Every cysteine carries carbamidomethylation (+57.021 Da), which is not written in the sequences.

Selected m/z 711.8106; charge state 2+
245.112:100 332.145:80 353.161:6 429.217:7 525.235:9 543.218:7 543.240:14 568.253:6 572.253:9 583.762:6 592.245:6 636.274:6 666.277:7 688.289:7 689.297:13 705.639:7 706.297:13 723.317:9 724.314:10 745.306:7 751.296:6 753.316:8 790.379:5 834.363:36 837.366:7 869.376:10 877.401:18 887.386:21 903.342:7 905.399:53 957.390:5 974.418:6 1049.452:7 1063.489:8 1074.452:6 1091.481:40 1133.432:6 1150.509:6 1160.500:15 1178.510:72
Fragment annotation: 245.112 -> y2, 332.145 -> y3, 525.235 -> b6-H2O, 543.240 -> b6, 688.289 -> b7-H2O, 706.297 -> b7, 834.363 -> b8, 877.401 -> a9, 887.386 -> b9-H2O, 905.399 -> b9, 1063.489 -> a10, 1074.452 -> b10-NH3, 1091.481 -> b10, 1150.509 -> a11, 1160.500 -> b11-H2O, 1178.510 -> b11
Proposed peptides:
1) PAATSDYQAWSPE (confidence 99%)
Mods: none | Precursor mass error: -2.3 ppm | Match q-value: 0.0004 | Neutral mass: 1421.607 Da | Order not shown by the fragments: P1-D6, P12-E13

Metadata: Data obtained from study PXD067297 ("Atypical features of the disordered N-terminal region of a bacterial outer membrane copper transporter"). Sample: Caulobacter vibrioides NA1000. Sample details: strain: NA1000; medium: PYE. The peptides come from proteins digested with trypsin. Spectrometer: timsTOF Pro.